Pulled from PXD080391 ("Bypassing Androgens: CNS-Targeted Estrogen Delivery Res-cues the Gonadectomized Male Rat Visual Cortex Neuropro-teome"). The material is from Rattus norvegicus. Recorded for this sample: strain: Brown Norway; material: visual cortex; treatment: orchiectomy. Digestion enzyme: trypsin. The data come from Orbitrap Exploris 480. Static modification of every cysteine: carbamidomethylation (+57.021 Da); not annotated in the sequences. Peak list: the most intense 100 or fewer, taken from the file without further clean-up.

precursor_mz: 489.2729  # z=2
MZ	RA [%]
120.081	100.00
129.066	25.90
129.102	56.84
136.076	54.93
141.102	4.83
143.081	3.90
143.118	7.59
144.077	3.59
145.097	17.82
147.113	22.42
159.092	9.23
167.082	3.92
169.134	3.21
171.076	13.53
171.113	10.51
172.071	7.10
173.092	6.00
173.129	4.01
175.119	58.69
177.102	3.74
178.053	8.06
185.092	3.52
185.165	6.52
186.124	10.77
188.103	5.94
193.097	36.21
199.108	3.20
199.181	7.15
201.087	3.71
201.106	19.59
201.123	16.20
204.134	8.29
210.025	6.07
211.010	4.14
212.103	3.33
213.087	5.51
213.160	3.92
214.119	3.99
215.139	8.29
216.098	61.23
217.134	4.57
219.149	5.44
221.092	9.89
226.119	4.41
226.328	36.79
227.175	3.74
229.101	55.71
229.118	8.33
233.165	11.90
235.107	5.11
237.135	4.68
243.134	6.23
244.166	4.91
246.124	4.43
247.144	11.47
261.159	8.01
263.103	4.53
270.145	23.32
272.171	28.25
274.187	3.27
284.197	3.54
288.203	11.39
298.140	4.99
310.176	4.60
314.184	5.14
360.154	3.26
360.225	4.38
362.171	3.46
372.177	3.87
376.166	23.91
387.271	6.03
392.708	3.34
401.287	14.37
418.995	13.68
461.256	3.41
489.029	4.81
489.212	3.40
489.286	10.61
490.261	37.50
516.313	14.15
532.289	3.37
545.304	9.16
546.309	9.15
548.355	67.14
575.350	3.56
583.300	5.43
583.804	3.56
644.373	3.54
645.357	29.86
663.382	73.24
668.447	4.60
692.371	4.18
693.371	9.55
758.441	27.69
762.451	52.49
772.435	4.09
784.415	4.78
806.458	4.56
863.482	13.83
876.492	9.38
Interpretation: TNVDFLLR
Certainty: almost certain
Also possible: n/a
Modifications: none
Formula: C44H72N12O13
Calculated monoisotopic mass: 976.5342 Da
Mass error: -3.0 ppm
Explained intensity: 33%
Bond coverage: 7 of 7
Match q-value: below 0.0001
From protein: Methylcrotonoyl-CoA carboxylase subunit alpha, mitochondrial (Mccc1, Q5I0C3)
Residues: 461-468
Organism: Rattus norvegicus
Residues whose order the peaks leave open: none
Peaks accounted for:
Imm-F 120.08
y(1)+ 175.12
a(2)+ 188.10
b(2)+ 216.10
y(2)+ 288.20
b(3)-NH3+ 298.14
int. VDF 362.17
y(3)+ 401.29
y(4)+ 548.36
y(5)+ 663.38
y(6)+ 762.45
y(7)+ 876.49